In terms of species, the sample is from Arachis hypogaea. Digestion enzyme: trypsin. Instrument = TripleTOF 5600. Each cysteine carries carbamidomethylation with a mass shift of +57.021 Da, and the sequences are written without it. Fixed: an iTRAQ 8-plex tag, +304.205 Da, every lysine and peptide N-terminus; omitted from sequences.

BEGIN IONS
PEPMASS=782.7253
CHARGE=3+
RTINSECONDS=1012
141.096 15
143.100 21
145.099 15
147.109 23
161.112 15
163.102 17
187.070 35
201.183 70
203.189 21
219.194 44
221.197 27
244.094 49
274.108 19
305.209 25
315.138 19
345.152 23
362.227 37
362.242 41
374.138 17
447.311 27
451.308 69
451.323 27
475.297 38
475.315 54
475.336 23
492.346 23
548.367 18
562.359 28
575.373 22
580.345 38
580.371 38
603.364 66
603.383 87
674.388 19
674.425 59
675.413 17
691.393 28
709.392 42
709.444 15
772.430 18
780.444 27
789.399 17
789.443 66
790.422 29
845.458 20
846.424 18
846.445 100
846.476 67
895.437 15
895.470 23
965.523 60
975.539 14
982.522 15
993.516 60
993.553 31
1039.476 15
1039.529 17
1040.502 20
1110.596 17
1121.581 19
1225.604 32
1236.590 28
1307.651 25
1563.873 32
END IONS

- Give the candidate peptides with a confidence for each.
  GLQADGFQDAGSDAEEK 0.99

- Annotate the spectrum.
  int ADG = 244.094 | y1 = 451.323 | b2 = 475.315 | y2-18 = 562.359 | a3 = 575.373 | y2 = 580.371 | b3 = 603.383 | b4 = 674.425 | y3-18 = 691.393 | y3 = 709.392 | b5-17 = 772.430 | y4 = 780.444 | b5 = 789.443 | b6 = 846.476 | y5 = 895.470 | b7-18 = 975.539 | b7 = 993.516 | y7 = 1039.529 | b8 = 1121.581 | y9 = 1225.604 | b10 = 1307.651

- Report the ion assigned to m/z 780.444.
  The peak at m/z 780.444 is y4: the last 4 residues (AEEK), charge 1+.

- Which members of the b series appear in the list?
  b2, b3, b4, b5, b6, b7, b8 and b10.